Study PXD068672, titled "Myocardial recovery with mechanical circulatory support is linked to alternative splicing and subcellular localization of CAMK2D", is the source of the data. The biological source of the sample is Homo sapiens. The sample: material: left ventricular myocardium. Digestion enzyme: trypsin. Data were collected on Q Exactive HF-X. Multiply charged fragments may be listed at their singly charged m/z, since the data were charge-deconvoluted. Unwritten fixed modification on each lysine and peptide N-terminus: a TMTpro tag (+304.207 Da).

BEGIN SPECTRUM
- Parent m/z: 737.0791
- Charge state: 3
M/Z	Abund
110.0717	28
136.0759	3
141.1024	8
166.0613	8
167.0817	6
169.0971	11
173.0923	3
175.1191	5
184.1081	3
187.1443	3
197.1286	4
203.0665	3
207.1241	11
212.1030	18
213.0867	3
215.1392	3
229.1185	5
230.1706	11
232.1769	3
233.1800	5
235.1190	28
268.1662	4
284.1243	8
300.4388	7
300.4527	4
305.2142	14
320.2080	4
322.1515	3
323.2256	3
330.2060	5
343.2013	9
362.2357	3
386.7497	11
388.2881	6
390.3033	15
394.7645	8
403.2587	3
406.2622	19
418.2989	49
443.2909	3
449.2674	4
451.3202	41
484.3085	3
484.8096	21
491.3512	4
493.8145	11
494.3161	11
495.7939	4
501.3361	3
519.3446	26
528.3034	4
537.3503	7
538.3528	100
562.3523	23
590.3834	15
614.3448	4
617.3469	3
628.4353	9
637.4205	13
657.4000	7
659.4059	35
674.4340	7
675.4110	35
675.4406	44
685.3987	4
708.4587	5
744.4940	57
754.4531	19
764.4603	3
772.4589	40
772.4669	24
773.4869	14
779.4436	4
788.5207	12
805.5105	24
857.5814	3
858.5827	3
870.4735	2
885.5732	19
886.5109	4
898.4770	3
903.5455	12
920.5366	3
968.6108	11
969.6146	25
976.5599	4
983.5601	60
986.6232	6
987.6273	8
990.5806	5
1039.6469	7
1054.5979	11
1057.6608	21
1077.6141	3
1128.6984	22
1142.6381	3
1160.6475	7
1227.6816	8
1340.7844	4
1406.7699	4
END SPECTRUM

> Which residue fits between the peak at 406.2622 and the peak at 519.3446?
Subtraction gives 113.0824, which matches the residue mass of leucine or isoleucine (L/I) (113.0841).

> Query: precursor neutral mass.
2208.215 Da, from (m/z − 1.00728) × 3.

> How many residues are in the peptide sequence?
15 residues long.

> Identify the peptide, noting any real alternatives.
TIAS(ph)LLTAAPNPHSK - very strong

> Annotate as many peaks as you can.
- 538.35: y2
- 983.56: b6
- 451.32: y1
- 659.41: b4-H3PO4
- 675.41: y3
- 235.12: internal PH
- 110.07: immonium H
- 519.34: b2
- 772.47: y4
- 1128.70: b9-H3PO4
- 1057.66: b8-H3PO4
- 754.45: y4-H2O
- 406.26: b1
- 885.57: b6-H3PO4
- 212.10: internal PN
- 590.38: b3
- 305.21: cleaved tag
- 207.12: internal PH-CO
- 169.10: internal AP
- 1054.60: y7
- 141.10: internal AP-CO
- 657.40: y3-H2O
- 986.62: b7-H3PO4
- 197.13: internal LT-H2O
- 886.51: y5
- 491.35: a2
- 187.14: internal LT-CO
- 322.15: internal PHS
- 215.14: internal LT
- 173.09: internal TA
- 184.11: internal PN-CO
- 501.34: b2-H2O
- 870.47: b5

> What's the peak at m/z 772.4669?
The signal at m/z 772.4669 corresponds to y4, namely the last 4 residues (PHSK), charge 1+.

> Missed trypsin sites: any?
Missed sites: 0.

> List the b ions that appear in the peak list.
b1, b2, b3, b5 and b6.